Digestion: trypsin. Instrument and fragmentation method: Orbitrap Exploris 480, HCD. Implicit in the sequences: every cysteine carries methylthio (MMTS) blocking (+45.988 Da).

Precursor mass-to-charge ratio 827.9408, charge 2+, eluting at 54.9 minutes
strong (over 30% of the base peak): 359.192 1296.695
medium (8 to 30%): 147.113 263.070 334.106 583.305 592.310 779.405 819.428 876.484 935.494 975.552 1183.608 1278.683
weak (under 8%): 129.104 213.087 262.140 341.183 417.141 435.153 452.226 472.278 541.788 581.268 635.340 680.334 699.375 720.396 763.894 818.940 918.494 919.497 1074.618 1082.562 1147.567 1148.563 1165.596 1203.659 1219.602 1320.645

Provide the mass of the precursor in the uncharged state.
The value is 1653.867 Da, the product of (m/z − 1.00728) and 2.

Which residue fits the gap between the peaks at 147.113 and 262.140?
Taking the difference yields 115.027, in agreement with aspartate (D), residue mass 115.027.

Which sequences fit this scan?
KEGHEVVGVFTIPDK, 0.99

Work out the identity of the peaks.
| m/z | ion |
|---|---|
| 359.192 | y3 |
| 1296.695 | b12 |
| 819.428 | precursor-NH3^2+ |
| 1278.683 | b12-H2O |
| 147.113 | y1 |
| 583.305 | b11-H2O^2+ |
| 592.310 | b11^2+ |
| 779.405 | b7 |
| 1183.608 | b11 |
| 935.494 | b9 |
| 876.484 | y8 |
| 975.552 | y9 |
| 680.334 | b6 |
| 1074.618 | y10 |
| 1165.596 | b11-H2O |
| 818.940 | precursor-H2O^2+ |
| 262.140 | y2 |
| 1203.659 | y11 |
| 1082.562 | b10 |
| 720.396 | y6 |
| 699.375 | y13^2+ |
| 581.268 | b5 |
| 452.226 | b4 |
| 213.087 | internal PD |
| 341.183 | y3-H2O |
| 763.894 | y14^2+ |
| 472.278 | y4 |
| 541.788 | b10^2+ |
Probably co-isolated: M[Oxidation]DATANDVPSPYEVK (2+), giving b2 263.070, b3 334.106, b4 435.153, y5 635.340, y8 918.494, y10 1147.567